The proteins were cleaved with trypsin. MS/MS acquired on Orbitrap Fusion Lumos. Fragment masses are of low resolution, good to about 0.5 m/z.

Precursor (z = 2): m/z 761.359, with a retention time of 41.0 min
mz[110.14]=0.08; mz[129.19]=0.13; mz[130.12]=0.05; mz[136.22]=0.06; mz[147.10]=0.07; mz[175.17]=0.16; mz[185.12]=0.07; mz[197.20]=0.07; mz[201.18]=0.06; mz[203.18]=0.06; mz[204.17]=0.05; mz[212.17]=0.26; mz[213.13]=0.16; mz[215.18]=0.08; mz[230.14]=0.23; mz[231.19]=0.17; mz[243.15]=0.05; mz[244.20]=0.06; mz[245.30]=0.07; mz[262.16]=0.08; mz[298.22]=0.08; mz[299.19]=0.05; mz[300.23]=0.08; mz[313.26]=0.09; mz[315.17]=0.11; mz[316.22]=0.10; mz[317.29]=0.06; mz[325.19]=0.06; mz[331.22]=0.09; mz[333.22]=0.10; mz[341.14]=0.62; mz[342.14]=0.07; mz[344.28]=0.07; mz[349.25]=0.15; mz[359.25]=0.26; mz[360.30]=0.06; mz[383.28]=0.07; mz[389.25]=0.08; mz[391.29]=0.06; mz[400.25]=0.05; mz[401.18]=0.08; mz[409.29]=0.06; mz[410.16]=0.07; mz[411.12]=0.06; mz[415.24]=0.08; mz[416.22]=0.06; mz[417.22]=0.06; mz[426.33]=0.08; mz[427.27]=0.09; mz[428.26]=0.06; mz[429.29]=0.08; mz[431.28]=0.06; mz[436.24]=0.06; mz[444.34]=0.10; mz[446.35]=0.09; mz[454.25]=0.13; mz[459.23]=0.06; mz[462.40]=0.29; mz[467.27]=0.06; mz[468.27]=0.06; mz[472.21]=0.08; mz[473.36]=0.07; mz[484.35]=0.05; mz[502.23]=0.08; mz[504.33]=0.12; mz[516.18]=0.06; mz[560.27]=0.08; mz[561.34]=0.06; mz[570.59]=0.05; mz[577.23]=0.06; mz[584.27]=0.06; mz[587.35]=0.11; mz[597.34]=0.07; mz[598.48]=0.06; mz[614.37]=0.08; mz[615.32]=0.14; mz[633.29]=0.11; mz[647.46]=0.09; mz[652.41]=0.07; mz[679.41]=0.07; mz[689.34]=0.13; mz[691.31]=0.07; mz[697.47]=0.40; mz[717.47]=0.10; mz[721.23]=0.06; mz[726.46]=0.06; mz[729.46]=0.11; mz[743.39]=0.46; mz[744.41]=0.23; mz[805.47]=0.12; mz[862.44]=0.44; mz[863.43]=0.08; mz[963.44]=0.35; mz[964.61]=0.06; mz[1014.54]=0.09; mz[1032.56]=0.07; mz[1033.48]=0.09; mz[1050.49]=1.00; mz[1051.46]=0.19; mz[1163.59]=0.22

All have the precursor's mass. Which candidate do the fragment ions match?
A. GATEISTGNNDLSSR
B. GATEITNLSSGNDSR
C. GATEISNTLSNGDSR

A; GATEISTGNNDLSSR. Count the b and y ions that match: 18 for A, 9 for B and 10 for C.

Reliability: almost certain, 99%
Annotated peaks: y10 1050.49, b4-H2O 341.14, y8 862.44, y13²⁺ 697.47, y9 963.44, y4 462.40, b3-H2O 212.17, b4 359.25, b3 230.14, y11 1163.59, y10 M+1 1051.46, y1 175.17, y3 349.25, b2 129.19, b5-H2O 454.25, y7 805.47, a5 or y4-H2O 444.34, b8 717.47, y10-NH3 1033.48, a4 or y3-H2O 331.22, b5 472.21, y8 M+1 863.43, y2 262.16, y5-NH3 560.27, y6 691.31, y5 577.23, y2-H2O 244.20, b4 M+1 360.30, y9 M+1 964.61